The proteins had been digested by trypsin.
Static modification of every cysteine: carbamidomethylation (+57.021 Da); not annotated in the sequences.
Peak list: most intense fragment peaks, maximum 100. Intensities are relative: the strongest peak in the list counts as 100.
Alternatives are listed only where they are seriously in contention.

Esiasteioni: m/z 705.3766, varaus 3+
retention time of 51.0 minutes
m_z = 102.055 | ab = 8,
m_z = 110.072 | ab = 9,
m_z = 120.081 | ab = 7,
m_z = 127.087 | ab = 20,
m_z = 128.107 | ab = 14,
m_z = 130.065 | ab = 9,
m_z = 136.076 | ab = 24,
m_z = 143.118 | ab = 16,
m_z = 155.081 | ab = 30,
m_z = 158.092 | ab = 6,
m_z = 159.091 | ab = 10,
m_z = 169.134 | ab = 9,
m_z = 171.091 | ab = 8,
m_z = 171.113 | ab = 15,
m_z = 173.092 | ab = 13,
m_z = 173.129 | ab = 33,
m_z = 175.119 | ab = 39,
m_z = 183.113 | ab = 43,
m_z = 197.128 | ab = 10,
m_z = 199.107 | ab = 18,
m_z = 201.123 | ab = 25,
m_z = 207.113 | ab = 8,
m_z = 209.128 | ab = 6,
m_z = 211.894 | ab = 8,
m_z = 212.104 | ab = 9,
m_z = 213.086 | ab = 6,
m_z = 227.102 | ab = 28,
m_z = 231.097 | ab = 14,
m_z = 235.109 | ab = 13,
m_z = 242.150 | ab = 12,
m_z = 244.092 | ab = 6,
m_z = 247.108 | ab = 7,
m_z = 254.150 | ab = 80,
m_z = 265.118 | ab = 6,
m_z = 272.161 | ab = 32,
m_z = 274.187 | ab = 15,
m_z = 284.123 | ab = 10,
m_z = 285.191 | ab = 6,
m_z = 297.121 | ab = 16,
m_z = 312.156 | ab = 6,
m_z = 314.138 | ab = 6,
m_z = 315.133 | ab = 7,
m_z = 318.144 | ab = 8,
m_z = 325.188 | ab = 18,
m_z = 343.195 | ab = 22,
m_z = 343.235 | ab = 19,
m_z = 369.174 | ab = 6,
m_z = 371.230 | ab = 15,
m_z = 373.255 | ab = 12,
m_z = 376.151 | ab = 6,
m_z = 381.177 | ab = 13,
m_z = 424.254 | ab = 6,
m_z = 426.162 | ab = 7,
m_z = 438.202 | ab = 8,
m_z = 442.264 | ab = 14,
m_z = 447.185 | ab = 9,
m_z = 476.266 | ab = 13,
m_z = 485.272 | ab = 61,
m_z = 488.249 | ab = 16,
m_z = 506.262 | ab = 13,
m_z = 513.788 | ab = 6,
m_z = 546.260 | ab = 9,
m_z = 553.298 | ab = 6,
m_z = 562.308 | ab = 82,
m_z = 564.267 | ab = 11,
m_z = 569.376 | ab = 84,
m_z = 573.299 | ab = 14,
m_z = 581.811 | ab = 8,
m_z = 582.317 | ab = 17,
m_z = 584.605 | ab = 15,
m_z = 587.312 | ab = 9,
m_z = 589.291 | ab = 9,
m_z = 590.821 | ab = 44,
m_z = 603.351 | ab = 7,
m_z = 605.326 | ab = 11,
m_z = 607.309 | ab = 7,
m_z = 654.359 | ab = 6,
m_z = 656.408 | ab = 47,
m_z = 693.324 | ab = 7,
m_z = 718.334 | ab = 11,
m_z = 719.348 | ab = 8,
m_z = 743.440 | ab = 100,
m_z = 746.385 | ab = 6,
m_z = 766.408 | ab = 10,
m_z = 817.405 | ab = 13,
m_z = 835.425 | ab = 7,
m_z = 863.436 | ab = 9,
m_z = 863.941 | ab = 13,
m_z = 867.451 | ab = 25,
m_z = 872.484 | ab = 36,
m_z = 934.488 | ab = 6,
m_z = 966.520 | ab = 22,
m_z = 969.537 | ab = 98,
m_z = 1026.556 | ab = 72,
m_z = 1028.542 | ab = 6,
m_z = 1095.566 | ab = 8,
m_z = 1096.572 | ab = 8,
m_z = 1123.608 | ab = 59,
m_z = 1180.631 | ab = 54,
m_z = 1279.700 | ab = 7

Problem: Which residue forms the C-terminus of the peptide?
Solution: The residue is arginine (R).

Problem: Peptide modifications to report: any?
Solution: The answer is no.

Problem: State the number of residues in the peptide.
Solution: Residue count: 21.

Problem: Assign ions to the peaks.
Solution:
- immonium E, 102.06
- internal GP-28, 127.09
- immonium Y, 136.08
- internal AV-28, 143.12
- internal GP, 155.08
- y1-17, 158.09
- internal PV-28, 169.13
- internal AV, 171.11
- internal TA, 173.09
- a2, 173.13
- y1, 175.12
- b2-18, 183.11
- internal PV, 197.13
- internal PE-28, 199.11
- b2, 201.12
- internal AY-28, 207.11
- internal GPG, 212.10
- internal TE-18, 213.09
- internal PE, 227.10
- internal TE, 231.10
- internal AY, 235.11
- internal AVA, 242.15
- internal YT-18, 247.11
- b3-18, 254.15
- internal YT, 265.12
- b3, 272.16
- y2, 274.19
- internal GPE, 284.12
- y5^2, 285.19
- internal TAVA, 343.20
- a4, 343.24
- b4, 371.23
- y3, 373.26
- internal PGPE, 381.18
- b5-18, 424.25
- b5, 442.26
- y9-18^2, 476.27
- y9^2, 485.27
- y10^2, 513.79
- y11-18^2, 553.30
- y11^2, 562.31
- y5, 569.38
- y12-18^2, 581.81
- y12^2, 590.82
- b6, 605.33
- y6, 656.41
- y7, 743.44
- b8-18, 817.41
- b8, 835.43
- y17-18^2, 863.44
- y17-17^2, 863.94
- y8, 872.48
- b9, 934.49
- y9, 969.54
- y10, 1026.56
- y11, 1123.61
- y12, 1180.63
- y13, 1279.70

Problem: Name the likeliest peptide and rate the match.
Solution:
- VTAVAYTEVGPGPESSPVVVR (99%)